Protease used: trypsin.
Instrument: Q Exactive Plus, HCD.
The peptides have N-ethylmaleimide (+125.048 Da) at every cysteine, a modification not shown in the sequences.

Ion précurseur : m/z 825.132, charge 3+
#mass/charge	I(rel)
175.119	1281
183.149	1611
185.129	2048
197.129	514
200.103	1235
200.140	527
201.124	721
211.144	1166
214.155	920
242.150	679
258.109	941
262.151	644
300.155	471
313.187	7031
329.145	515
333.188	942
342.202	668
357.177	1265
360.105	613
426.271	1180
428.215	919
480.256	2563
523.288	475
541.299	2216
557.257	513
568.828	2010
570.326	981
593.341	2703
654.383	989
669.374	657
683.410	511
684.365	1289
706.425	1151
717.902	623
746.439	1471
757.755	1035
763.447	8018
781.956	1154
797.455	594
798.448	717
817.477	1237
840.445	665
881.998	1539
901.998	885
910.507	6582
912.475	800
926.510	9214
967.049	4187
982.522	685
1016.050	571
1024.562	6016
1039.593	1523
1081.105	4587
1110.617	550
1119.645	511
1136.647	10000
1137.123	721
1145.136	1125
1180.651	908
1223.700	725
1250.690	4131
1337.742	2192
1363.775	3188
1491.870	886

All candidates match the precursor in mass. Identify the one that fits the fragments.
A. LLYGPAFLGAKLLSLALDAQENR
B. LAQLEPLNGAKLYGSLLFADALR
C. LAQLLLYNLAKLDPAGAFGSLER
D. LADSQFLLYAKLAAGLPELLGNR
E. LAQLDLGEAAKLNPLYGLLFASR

It's E: LAQLDLGEAAKLNPLYGLLFASR. Match counts for b and y ions: 2 for A, 8 for B, 8 for C, 12 for D and 36 for E.

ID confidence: 99%
Fragment assignments:
ion	m/z
y10	1136.647
y8	926.510
y7	763.447
b3	313.187
y17²⁺	910.507
y19²⁺	1024.562
y20²⁺	1081.105
y18²⁺	967.049
y11	1250.690
y12	1363.775
y5	593.341
y4	480.256
b5	541.299
b13	1337.742
b2	185.129
y10²⁺	568.828
int. PL-CO	183.149
y16²⁺	881.998
y9	1039.593
y13²⁺	746.439
y1	175.119
int. QLD	357.177
y15²⁺	817.477
int. AQ	200.103
b4	426.271
int. PL	211.144
y14²⁺	781.956
y6	706.425
y21²⁺	1145.136
b6	654.383
y3	333.188
int. GEA	258.109
int. QL-CO	214.155
int. AQLD	428.215
y22²⁺	1180.651
y13	1491.870
y17-NH3²⁺	901.998
b12	1223.700
b10	982.522
int. QL	242.150
int. LDL	342.202
b8	840.445
b13²⁺	669.374
y2	262.151
b14²⁺	717.902
y19-NH3²⁺	1016.050
b11	1110.617
int. AK	200.140
int. GEAA	329.145
b5-H2O	523.288
int. LGE	300.155